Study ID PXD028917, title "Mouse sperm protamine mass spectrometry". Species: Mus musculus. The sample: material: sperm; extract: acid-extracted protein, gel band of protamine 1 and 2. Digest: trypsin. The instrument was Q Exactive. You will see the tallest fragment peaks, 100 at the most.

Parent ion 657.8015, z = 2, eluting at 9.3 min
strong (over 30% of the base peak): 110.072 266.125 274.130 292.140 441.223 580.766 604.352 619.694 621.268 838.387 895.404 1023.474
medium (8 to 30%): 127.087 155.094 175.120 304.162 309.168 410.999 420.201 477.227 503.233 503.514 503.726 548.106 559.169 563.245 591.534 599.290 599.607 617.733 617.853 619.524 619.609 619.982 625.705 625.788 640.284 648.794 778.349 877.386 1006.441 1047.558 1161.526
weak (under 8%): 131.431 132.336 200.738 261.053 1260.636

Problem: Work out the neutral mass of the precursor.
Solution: With 1.00728 as the proton mass, (m/z − 1.00728) × 2 = 1313.588 Da.

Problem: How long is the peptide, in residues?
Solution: 12 residues.

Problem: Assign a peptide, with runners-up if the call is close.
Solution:
1) GPHQGPGQDHER 99%

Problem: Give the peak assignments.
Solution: {"175.12": "y1", "304.16": "y2", "441.22": "y3", "838.39": "y7", "895.40": "y8", "1023.47": "y9", "580.77": "y10²⁺", "292.14": "b3", "420.20": "b4", "477.23": "b5", "877.39": "y8-H2O", "1006.44": "y9-NH3", "503.23": "y9-H2O²⁺", "503.73": "y9-NH3²⁺", "274.13": "b3-H2O", "127.09": "a2", "648.79": "p-H2O²⁺", "266.13": "internal HQ", "110.07": "H immonium"}

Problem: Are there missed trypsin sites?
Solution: It has none.